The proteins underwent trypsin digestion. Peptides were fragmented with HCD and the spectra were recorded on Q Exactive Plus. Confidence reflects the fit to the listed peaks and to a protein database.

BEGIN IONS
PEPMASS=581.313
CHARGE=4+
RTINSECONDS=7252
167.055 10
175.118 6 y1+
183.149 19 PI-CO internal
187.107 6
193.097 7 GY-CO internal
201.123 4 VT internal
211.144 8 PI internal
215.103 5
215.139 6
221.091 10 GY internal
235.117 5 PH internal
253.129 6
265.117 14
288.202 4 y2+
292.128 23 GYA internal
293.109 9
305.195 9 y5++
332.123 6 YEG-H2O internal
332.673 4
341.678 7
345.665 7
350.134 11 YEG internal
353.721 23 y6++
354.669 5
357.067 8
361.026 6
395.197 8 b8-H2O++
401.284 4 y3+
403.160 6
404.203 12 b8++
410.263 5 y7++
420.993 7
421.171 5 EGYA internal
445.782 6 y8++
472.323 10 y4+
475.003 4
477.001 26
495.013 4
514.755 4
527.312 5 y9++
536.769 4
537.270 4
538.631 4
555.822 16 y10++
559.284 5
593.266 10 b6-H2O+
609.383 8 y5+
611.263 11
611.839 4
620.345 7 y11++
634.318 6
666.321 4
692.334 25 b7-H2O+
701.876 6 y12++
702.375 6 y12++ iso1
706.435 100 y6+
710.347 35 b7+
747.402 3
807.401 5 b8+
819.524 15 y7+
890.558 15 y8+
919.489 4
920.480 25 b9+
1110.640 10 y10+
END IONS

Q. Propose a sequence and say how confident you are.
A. DGVTHTVPIYEGYALPHAILR (prob. 99%)

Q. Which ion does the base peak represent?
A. The signal at m/z 706.435 corresponds to y6+, namely the last 6 residues (PHAILR), charge 1+.

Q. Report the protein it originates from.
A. Actin, cytoplasmic 2 (ACTG1, P63261), residues 157 to 177 (not unique: other genes encoding it, 1).

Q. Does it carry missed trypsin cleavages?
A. There are none.